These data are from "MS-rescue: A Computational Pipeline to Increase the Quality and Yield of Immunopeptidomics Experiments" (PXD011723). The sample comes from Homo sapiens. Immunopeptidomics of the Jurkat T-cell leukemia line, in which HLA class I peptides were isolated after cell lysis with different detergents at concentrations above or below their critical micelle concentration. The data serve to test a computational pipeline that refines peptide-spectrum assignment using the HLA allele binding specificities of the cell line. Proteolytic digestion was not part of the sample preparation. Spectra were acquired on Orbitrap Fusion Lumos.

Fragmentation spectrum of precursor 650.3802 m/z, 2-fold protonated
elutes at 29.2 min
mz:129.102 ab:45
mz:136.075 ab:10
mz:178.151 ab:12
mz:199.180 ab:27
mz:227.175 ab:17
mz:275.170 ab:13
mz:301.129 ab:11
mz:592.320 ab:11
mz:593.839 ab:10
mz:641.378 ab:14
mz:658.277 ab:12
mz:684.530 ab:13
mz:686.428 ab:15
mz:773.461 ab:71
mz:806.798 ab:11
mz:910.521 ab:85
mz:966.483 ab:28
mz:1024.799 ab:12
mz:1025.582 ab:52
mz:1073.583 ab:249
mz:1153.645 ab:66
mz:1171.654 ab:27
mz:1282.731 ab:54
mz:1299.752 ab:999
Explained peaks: y1-H2O 129.10, immonium Y 136.08, a2 199.18, b2 227.18, y2 275.17, y10(2+) 593.84, prec-H2O(2+) 641.38, y6 686.43, y7 773.46, y8 910.52, b9 1025.58, y9 1073.58, b10 1153.65, prec 1299.75
Peptide call: LIYHSARAIQK (prob. 99%)
Elemental formula: C59H98N18O15; Mass error: -0.0 ppm; Share of listed intensity explained: 90%; Backbone bonds with an ion: 7 of 10; Protein: Endoplasmic reticulum-Golgi intermediate compartment protein 3 (ERGIC3, Q9Y282)